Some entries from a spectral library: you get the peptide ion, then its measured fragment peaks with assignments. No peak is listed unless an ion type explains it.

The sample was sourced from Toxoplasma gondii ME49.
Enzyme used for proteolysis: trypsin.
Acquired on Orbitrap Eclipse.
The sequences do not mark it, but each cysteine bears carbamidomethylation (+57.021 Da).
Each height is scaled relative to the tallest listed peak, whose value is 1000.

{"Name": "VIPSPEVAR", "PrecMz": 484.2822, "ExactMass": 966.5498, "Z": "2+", "data": [[86.096,276,"immonium L/I"],[157.097,180,"internal PS-CO"],[175.119,177,"y1"],[185.092,172,"internal PS"],[185.165,414,"a2"],[213.160,97,"b2"],[227.102,38,"internal PE"],[286.164,372,"y5++"],[329.680,48,"y6++"],[345.226,66,"y3"],[378.207,254,"y7++"],[474.268,44,"y4"],[571.320,646,"y5"],[658.352,231,"y6"],[755.404,1000,"y7"]]}
Est. probability: 99%

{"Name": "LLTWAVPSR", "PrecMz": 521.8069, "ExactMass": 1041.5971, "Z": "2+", "data": [[86.096,882,"immonium L/I"],[159.092,122,"immonium W"],[175.119,147,"y1"],[199.180,495,"a2"],[215.139,82,"internal LT"],[227.175,275,"b2"],[260.140,177,"internal TW-CO"],[270.125,57,"internal TW-H2O"],[288.135,142,"internal TW"],[328.223,77,"b3"],[342.178,92,"y3-NH3"],[349.685,66,"y6-NH3++"],[359.204,314,"y3"],[456.260,131,"y8-H2O++"],[458.273,301,"y4"],[529.310,951,"y5"],[715.389,586,"y6"],[816.435,1000,"y7"],[929.514,130,"y8"]]}
Est. probability: 99%